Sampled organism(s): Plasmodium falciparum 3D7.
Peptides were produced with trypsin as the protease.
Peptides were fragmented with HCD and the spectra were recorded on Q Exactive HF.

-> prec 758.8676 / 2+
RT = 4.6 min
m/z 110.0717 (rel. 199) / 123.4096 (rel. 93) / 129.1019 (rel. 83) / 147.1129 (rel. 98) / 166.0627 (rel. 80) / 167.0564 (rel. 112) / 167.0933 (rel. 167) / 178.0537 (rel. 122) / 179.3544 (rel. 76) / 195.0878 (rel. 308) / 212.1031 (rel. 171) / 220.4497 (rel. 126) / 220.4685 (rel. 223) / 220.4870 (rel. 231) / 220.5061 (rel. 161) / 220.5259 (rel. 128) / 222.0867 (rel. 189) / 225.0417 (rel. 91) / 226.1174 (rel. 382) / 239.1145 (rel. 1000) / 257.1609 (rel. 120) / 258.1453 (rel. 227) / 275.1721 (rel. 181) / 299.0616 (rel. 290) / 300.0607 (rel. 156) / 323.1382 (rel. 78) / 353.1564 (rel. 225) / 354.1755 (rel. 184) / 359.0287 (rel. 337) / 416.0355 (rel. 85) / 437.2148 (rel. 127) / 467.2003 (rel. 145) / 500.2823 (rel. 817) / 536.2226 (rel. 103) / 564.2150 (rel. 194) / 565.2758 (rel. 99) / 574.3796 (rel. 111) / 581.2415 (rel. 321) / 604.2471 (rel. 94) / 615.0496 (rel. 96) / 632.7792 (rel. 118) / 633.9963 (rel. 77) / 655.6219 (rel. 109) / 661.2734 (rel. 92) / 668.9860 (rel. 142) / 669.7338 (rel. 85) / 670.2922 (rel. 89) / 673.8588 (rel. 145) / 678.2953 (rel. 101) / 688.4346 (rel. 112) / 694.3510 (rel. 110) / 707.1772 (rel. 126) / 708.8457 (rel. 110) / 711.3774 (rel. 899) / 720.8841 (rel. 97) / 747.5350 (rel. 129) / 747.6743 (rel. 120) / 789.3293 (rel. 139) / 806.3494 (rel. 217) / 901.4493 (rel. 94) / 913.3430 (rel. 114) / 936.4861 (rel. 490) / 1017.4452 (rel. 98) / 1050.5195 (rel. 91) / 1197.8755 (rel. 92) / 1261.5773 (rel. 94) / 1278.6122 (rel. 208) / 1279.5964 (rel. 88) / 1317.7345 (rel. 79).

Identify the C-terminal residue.
Lysine, symbol K.

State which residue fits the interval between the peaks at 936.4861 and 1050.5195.
Measured gap 114.0334 versus residue mass 114.0429: a match to asparagine (N).

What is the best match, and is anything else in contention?
THNNNPQPNPQQK (prob. 99%)

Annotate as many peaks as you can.
* 110.0717 = imm. H
* 129.1019 = y1-H2O
* 147.1129 = y1
* 212.1031 = internal NP
* 226.1174 = internal PQ
* 239.1145 = b2
* 257.1609 = y2-H2O
* 258.1453 = y2-NH3
* 275.1721 = y2
* 353.1564 = b3
* 354.1755 = internal PQQ
* 437.2148 = internal NPQP
* 467.2003 = b4
* 500.2823 = y4
* 564.2150 = b5-NH3
* 565.2758 = internal PNPQQ
* 581.2415 = b5
* 661.2734 = b6-NH3
* 678.2953 = b6
* 694.3510 = y6-NH3
* 711.3774 = y6
* 789.3293 = b7-NH3
* 806.3494 = b7
* 936.4861 = y8
* 1017.4452 = b9
* 1050.5195 = y9
* 1261.5773 = y11-NH3
* 1278.6122 = y11

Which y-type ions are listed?
y1, y2, y4, y6, y8, y9 and y11.

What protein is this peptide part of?
Skeleton binding protein 1 (sbp1, Q9NFF5), residues 315 to 327.

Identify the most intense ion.
The ion observed at m/z 239.1145 is b2. It represents the first 2 residues (TH), charge 1+.

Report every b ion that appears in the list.
b2, b3, b4, b5, b6, b7 and b9.